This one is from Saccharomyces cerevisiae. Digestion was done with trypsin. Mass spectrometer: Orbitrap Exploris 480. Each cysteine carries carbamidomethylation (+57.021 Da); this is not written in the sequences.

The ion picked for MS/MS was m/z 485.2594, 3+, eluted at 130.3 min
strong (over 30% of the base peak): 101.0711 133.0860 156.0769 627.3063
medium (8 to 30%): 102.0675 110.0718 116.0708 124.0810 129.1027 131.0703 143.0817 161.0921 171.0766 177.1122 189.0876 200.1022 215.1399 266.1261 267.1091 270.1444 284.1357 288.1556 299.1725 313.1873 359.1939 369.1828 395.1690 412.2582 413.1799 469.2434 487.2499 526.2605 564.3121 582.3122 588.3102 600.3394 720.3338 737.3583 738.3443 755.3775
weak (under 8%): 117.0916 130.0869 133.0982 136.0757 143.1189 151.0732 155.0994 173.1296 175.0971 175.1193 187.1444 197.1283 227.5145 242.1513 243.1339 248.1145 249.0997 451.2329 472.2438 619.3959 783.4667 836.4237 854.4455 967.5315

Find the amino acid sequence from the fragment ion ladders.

From precursor m/z 485.2594 and charge 3+, the neutral mass comes to 1452.756 Da.

y ladder from the C-terminus, baseline water + proton = 19.018:
y1 156.0769: +137.0591 = H
y2 284.1357: +128.0588 = Q
y3 413.1799: +129.0442 = E
y4 526.2605: +113.0806 = L/I
y5 627.3063: +101.0458 = T
y6 755.3775: +128.0712 = Q
y7 854.4455: +99.0680 = V
y8 967.5315: +113.0860 = L/I
What remains between the final y ion and the whole peptide (MH+)? 486.23 = unidentified residues

b series, read from the N-terminus, beginning at a proton (1.007):
b2 189.0876: +188.0803 = a gap that may be G + M, or S + T (this step gives no order)
b3 288.1556: +99.0680 = V
b4 359.1939: +71.0383 = A
b5 487.2499: +128.0560 = Q
b6 600.3394: +113.0895 = L/I

So far the sequence reads [188.0803 Da]VAQLVQTLEQH, with masses in place of the unread parts. L = Leu or Ile.

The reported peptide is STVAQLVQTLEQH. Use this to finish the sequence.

188.0803 Da is ST, whose residues add up to 188.080.
Calculated mass 1452.757 Da; observed 1452.756 Da.

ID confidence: confident
Marked peaks:
101.0711 Imm-Q
110.0718 Imm-H
156.0769 y1+
161.0921 a2+
171.0766 b2-H2O+
187.1444 int. TL-CO
189.0876 b2+
197.1283 int. TL-H2O
200.1022 int. AQ
215.1399 int. TL
242.1513 int. QL
243.1339 int. LE
266.1261 y2-H2O+
267.1091 y2-NH3+
270.1444 b3-H2O+
284.1357 y2+
288.1556 b3+
299.1725 int. VAQ
313.1873 int. AQL
359.1939 b4+
369.1828 y6-H2O++
395.1690 y3-H2O+
412.2582 int. VAQL
413.1799 y3+
469.2434 b5-H2O+
472.2438 int. QTLE
487.2499 b5+
526.2605 y4+
600.3394 b6+
627.3063 y5+
737.3583 y6-H2O+
738.3443 y6-NH3+
755.3775 y6+
836.4237 y7-H2O+
854.4455 y7+
967.5315 y8+